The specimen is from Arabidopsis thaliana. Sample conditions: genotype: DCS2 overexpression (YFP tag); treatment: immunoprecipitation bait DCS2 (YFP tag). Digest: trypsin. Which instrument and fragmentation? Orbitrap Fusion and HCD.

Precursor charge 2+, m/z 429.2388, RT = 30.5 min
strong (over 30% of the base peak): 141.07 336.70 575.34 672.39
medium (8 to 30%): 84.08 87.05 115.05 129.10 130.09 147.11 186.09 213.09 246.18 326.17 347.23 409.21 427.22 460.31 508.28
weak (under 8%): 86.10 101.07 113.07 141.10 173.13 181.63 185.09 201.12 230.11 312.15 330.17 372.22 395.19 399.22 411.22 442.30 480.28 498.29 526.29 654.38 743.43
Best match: GGAPDLTVK
Match confidence: confident
PTMs: none
Molecular formula: C37H64N10O13
Calculated mass: 856.4654 Da
Precursor error: -2.8 ppm
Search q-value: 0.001
Specificity: one end was not made by the enzyme
Fragment assignments: K-NH3 immonium at 84.08; L/I immonium at 86.10; a2 at 87.05; b2 at 115.05; y1-H2O at 129.10; y1-NH3 at 130.09; y1 at 147.11; internal TV-CO at 173.13; internal PD-CO at 185.09; b3 at 186.09; internal TV at 201.12; internal PD at 213.09; y2 at 246.18; internal DLT-H2O at 312.15; internal PDL at 326.17; internal DLT at 330.17; y6(2+) at 336.70; y3 at 347.23; y7(2+) at 372.22; internal PDLT at 427.22; y4-H2O at 442.30; y4 at 460.31; internal PDLTV at 526.29; y5 at 575.34; y6-H2O at 654.38; y6 at 672.39; y7 at 743.43